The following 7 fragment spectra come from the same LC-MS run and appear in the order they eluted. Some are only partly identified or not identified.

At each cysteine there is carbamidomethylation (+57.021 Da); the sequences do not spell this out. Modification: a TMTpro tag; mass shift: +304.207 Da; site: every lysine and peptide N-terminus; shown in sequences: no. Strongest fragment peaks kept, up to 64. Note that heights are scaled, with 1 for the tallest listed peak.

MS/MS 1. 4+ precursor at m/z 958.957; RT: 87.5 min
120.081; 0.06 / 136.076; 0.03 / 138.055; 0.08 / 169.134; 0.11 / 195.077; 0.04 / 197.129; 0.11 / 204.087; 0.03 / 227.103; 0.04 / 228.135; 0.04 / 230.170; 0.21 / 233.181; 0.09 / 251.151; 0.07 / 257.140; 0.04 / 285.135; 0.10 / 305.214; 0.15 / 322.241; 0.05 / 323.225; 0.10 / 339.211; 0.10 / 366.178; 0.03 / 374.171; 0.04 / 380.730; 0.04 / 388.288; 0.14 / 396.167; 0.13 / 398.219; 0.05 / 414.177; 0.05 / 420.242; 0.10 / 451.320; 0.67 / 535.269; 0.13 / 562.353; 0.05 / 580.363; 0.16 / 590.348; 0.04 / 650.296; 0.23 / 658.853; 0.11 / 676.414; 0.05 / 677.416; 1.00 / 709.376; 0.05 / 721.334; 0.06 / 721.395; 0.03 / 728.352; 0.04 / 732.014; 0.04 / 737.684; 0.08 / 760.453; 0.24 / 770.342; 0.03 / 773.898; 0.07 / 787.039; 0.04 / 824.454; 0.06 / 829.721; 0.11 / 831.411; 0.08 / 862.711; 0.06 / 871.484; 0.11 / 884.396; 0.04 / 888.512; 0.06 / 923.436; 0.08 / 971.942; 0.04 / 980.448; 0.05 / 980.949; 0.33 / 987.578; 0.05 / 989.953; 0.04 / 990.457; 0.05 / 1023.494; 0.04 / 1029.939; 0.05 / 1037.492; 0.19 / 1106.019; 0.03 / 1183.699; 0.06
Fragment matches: 451.32 y1 +K; 580.36 y2 +E; 677.42 y3 +P; 339.21 y3^2+; 824.45 y4 +M[Oxidation]; 420.24 b1 +D; 535.27 b2 +D; 650.30 b3 +D; 721.33 b4 +A; 884.40 b5 +Y; 658.85 b6^2+ +K; 709.38 b7^2+ +T; 773.90 b8^2+ +E; 831.41 b9^2+ +D; 1029.94 b12^2+ +S[Phospho]DD; 770.34 b14^3+ +IH; 562.35 y2-18; 760.45 y4-64; 888.51 y5-64; 987.58 y6-64; 1183.70 y8-64; 923.44 b11-98^2+; 980.95 b12-98^2+; 1037.49 b13-98^2+; 1106.02 b14-98^2+; 169.13 internal PV-28; 197.13 internal PV; 227.10 internal EP; 228.14 internal VQ; 251.15 internal IH; 257.14 internal HF-28; 285.14 internal HF; 366.18 internal DIH; 374.17 internal FEP; 396.17 internal HFE-18; 398.22 internal IHF; 414.18 internal HFE; 120.08 imm. F; 136.08 imm. Y; 305.21 cleaved tag
Putative peptide: DDDAYKTEDS[Phospho]DDIHFEPVVQM[Oxidation]PEK at M+1
Confidence: 75%
Also possible: DDDAYKTEDS[Phospho]DDIHFEPVVQ[Deamidated]M[Oxidation]PEK [25%]

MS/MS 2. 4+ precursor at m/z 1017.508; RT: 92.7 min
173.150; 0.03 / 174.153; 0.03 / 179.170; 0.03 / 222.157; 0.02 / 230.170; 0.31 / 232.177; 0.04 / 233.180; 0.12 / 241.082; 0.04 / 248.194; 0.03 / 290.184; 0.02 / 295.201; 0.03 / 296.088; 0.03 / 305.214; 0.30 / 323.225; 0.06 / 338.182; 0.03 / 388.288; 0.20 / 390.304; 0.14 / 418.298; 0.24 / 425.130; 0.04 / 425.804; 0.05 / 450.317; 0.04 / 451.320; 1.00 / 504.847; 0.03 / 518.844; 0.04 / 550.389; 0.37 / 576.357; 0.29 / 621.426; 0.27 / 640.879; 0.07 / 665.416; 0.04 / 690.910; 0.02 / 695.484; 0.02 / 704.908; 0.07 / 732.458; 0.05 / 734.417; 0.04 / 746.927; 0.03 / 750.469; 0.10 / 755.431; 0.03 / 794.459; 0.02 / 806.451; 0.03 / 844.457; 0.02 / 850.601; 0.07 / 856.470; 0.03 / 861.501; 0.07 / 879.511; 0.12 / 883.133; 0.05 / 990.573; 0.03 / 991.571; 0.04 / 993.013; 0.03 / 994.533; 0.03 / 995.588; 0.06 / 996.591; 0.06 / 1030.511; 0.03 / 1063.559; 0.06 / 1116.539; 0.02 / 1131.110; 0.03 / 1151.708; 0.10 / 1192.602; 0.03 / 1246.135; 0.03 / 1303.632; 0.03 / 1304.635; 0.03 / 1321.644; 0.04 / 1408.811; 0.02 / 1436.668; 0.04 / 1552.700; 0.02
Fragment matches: 451.32 y1 +K; 550.39 y2 +V; 621.43 y3 +A; 750.47 y4 +E; 879.51 y5 +E; 994.53 y6 +D; 418.30 b1 +I; 850.60 b2 +K; 425.80 b2^2+; 518.84 b3^2+ +W; 1151.71 b4 +D; 576.36 b4^2+; 640.88 b5^2+ +E; 1408.81 b6 +Q; 704.91 b6^2+; 755.43 b7^2+ +T; 844.46 b14^3+; 732.46 y4-18; 861.50 y5-18; 1063.56 y7-98; 1192.60 y8-98; 1321.64 y9-98; 1436.67 y10-98; 390.30 a1; 734.42 internal KWD; 305.21 cleaved tag
Putative peptide: IKWDEQTSNTKGDDDEES[Phospho]DEEAVK at M+2
Confidence: 98%
Formula: C145[13C]28H275N34[15N]8O66P | Calculated mass: 4063.9893 Da | Cleavages seen: 14 of 23 | Order not fixed by the main ion series: S8-D14, D15-S18

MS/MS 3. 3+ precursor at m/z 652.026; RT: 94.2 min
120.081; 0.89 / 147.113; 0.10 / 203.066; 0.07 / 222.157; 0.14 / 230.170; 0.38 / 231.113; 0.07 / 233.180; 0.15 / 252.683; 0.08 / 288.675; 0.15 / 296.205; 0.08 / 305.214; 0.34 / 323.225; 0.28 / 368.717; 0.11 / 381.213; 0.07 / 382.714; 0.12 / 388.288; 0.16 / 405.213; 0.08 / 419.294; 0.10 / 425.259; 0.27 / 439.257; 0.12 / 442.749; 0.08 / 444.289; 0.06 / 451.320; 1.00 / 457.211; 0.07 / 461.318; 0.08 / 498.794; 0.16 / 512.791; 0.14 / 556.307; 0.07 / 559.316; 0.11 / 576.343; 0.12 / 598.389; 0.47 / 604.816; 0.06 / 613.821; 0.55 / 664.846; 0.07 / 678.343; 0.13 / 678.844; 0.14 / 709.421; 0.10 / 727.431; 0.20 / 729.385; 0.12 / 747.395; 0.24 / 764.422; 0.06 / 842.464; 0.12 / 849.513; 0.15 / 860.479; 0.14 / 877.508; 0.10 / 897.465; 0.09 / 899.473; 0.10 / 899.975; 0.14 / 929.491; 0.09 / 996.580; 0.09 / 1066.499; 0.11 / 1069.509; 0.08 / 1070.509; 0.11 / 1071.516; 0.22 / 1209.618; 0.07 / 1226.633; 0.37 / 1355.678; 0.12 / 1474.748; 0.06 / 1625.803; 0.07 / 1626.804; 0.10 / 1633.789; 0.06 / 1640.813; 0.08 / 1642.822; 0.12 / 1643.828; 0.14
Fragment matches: 451.32 y1 +K; 598.39 y2 +F; 727.43 y3 +E; 842.46 y4 +D; 929.49 y5 +S; 461.32 b1 +R; 576.34 b2 +D; 288.68 b2^2+; 764.42 b4 +TS; 382.71 b4^2+; 877.51 b5 +L; 439.26 b5^2+; 512.79 b6^2+ +F; 556.31 b7^2+ +S; 1226.63 b8 +D; 613.82 b8^2+; 1355.68 b9 +E; 678.34 b9^2+; 709.42 y3-18; 1474.75 y10-18; 559.32 b2-17; 747.40 b4-17; 860.48 b5-17; 1209.62 b8-17; 604.82 b8-18^2+; 849.51 a5; 203.07 internal SD; 120.08 imm. F; 305.21 cleaved tag; 678.84 b9^2+ 13C
Putative peptide: RDTSLFSDEFK at M+1
Confidence: 99%
Formula: C75[13C]14H139N17[15N]4O27 | Calculated mass: 1952.0500 Da | Cleavages seen: 9 of 10 | Order not fixed by the main ion series: T3-S4

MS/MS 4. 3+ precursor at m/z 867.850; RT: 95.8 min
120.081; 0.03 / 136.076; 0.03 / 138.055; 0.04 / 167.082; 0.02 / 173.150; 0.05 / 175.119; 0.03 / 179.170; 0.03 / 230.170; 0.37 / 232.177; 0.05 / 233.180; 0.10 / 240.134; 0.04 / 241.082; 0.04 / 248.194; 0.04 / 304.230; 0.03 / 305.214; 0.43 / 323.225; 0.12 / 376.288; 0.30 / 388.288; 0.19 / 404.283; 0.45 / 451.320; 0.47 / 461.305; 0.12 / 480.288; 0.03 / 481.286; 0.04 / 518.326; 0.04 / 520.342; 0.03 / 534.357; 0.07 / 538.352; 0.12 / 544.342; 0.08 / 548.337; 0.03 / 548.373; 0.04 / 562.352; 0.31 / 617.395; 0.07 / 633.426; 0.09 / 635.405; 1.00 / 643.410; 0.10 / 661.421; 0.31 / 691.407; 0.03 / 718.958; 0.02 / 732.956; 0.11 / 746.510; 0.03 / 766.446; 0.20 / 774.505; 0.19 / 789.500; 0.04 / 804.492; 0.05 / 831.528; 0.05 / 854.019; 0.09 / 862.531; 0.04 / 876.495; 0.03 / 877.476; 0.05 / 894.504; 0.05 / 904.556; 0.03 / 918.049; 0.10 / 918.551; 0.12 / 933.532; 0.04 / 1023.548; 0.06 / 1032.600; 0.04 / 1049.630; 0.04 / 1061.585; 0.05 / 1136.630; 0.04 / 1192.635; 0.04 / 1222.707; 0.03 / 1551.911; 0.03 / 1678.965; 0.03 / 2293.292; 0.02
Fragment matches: 451.32 y1 +K; 538.35 y2 +S; 635.41 y3 +P; 766.45 y4 +M; 894.50 y5 +Q; 1023.55 y6 +E; 1136.63 y7 +L; 404.28 b1 +V; 461.31 b2 +G; 562.35 b3 +T; 661.42 b4 +V; 774.51 b5 +I; 831.53 b6 +G; 918.55 b7 +S; 1032.60 b8 +N; 732.96 b9^2+ +K; 789.50 b10^2+ +L; 854.02 b11^2+ +E; 918.05 b12^2+ +Q; 520.34 y2-18; 617.40 y3-18; 876.50 y5-18; 877.48 y5-17; 1551.91 y8-17; 544.34 b3-18; 643.41 b4-18; 376.29 a1; 534.36 a3; 633.43 a4; 746.51 a5; 691.41 internal GSNK; 305.21 cleaved tag
Putative peptide: VGTVIGSNKLEQMPSK at M+1
Confidence: 99%
Formula: C96[13C]21H201N23[15N]6O33S | Calculated mass: 2599.5189 Da | Cleavages seen: 15 of 15 | Order not fixed by the main ion series: none

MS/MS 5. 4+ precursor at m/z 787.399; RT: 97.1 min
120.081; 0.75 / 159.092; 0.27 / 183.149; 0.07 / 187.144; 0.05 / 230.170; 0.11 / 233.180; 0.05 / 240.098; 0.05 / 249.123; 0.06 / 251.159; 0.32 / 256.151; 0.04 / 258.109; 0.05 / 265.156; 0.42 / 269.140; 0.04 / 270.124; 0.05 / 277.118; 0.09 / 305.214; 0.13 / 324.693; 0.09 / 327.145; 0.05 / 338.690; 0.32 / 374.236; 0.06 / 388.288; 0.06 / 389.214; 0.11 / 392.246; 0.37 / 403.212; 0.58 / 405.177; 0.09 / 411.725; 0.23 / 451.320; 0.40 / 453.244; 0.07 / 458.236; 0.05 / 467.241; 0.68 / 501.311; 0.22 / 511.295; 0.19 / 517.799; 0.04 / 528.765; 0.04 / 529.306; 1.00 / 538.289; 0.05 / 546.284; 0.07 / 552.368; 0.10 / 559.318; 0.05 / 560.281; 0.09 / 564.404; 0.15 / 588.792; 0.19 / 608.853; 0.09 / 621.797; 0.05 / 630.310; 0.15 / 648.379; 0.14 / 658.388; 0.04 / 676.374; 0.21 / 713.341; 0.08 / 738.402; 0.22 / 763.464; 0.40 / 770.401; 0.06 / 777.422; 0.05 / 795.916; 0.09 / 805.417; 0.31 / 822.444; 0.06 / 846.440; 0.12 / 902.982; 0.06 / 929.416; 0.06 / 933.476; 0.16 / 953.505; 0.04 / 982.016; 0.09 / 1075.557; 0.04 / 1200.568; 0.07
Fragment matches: 451.32 y1 +K; 552.37 y2 +T; 763.46 y4 +PN; 517.80 y6^2+ +RD; 770.40 y10^2+; 392.25 b1 +S; 529.31 b2 +H; 265.16 b2^2+; 676.37 b3 +F; 338.69 b3^2+; 805.42 b4 +E; 403.21 b4^2+; 933.48 b5 +Q; 467.24 b5^2+; 560.28 b6^2+ +W; 588.79 b7^2+ +G; 738.40 y10-64^2+; 511.30 b2-18; 256.15 b2-18^2+; 458.24 b5-18^2+; 630.31 b8-18^2+; 501.31 a2; 648.38 a3; 777.42 a4; 240.10 internal EQ-18; 249.12 internal FE-28; 258.11 internal EQ; 277.12 internal FE; 405.18 internal FEQ; 120.08 imm. F; 159.09 imm. W; 305.21 cleaved tag
Putative peptide: SHFEQWGTLTDCVVM[Oxidation]RDPNTK at M+1
Confidence: 99%
Formula: C124[13C]14H215N33[15N]4O42S2 | Calculated mass: 3144.5618 Da | Cleavages seen: 12 of 20 | Order not fixed by the main ion series: T8-D11, C12-M15, R16-D17, P18-N19

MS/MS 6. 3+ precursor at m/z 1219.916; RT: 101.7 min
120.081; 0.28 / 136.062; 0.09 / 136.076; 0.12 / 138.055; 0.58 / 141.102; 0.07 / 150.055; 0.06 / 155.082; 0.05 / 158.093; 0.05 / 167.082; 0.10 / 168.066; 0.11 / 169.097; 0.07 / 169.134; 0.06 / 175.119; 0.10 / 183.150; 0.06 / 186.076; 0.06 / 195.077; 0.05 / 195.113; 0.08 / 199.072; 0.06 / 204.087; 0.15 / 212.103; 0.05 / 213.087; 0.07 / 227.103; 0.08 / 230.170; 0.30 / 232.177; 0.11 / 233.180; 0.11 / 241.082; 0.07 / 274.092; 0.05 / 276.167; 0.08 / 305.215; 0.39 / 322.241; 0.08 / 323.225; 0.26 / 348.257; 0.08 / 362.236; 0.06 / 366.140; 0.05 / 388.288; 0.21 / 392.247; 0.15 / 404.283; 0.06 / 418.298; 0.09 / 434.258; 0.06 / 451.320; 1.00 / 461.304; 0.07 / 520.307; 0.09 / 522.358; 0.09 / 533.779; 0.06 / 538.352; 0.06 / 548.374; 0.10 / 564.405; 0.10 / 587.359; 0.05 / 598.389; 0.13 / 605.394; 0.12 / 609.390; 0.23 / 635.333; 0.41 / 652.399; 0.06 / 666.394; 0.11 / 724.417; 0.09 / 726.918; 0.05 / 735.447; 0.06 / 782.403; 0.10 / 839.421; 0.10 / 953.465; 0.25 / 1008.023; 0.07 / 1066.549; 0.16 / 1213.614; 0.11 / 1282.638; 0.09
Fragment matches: 451.32 y1 +K; 522.36 y2 +A; 609.39 y3 +S; 724.42 y4 +D; 392.25 b1 +S; 520.31 b2 +Q; 635.33 b3 +D; 782.40 b4 +F; 839.42 b5 +G; 953.47 b6 +N; 1066.55 b7 +L; 1213.61 b8 +F; 1282.64 b9-98; 120.08 imm. F; 136.08 imm. Y; 305.22 cleaved tag
Putative peptide: SQDFGNLFS[Phospho]FPS[Phospho]YSQKSEDDSAK at M+1
Confidence: 15%
Also possible: SQDFGNLFS[Phospho]FPSYSQKS[Phospho]EDDSAK at M+1 [10%]; SQDFGNLFSFPSYS[Phospho]QKS[Phospho]EDDSAK at M+1 [10%]; SQDFGNLFS[Phospho]FPSYS[Phospho]QKSEDDSAK at M+1 [10%]; another sequence or form [55%]

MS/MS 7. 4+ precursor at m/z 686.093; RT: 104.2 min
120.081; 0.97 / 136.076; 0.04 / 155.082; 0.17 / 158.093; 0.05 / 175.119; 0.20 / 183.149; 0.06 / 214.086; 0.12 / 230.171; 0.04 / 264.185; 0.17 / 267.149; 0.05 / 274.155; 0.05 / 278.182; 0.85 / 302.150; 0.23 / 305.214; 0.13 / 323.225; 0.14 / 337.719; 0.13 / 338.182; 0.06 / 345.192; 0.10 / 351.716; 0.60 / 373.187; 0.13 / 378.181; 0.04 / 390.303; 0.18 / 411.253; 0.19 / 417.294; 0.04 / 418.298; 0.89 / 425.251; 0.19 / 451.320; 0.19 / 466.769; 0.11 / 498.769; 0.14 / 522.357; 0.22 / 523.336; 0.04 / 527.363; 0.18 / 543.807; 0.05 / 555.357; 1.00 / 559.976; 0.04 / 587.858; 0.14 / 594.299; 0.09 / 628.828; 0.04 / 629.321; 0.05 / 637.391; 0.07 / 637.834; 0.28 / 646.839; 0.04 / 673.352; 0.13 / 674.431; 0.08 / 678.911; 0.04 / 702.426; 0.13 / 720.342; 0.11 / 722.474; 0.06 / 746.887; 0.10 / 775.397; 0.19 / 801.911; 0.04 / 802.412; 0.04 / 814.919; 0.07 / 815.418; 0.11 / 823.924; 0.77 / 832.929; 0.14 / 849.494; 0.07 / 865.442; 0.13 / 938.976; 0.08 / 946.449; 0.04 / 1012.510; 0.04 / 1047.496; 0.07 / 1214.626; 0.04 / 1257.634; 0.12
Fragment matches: 175.12 y1 +R; 338.18 y2 +Y; 594.30 y4 +QQ; 418.30 b1 +L; 555.36 b2 +H; 278.18 b2^2+; 702.43 b3 +F; 351.72 b3^2+; 849.49 b4 +F; 425.25 b4^2+; 498.77 b5^2+ +M[Oxidation]; 158.09 y1-17; 720.34 y6-98; 637.83 y11-98^2+; 673.35 y12-98^2+; 746.89 y13-98^2+; 775.40 y14-98^2+; 823.92 y15-98^2+; 390.30 a1; 527.36 a2; 674.43 a3; 155.08 internal PG; 302.15 internal PGF; 373.19 internal PGFA; 120.08 imm. F; 136.08 imm. Y; 305.21 cleaved tag
Putative peptide: LHFFM[Oxidation]PGFAPLTSRGS[Phospho]QQYR at M+1
Confidence: 75%
Also possible: LHFFM[Oxidation]PGFAPLTS[Phospho]RGSQQYR at M+1 [15%]; LHFFM[Oxidation]PGFAPLT[Phospho]SRGSQQYR at M+1 [10%]

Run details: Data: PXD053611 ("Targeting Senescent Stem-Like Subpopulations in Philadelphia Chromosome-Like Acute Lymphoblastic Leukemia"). The sample material stems from Mus musculus. Recorded for this sample: run type: fraction series; material: leukemia cells from xenograft; health: CRLF2-rearranged Ph-like B-cell acute lymphoblastic leukemia; treatment: ruxolitinib in vivo; extract: TiO2 phosphopeptide enrichment; mixed channels: ruxolitinib 0, 3, 7, 28, 56 days in two xenograft models; fraction: 20. The proteins had been digested by trypsin. Spectra were acquired by HCD fragmentation; the instrument was Q Exactive HF.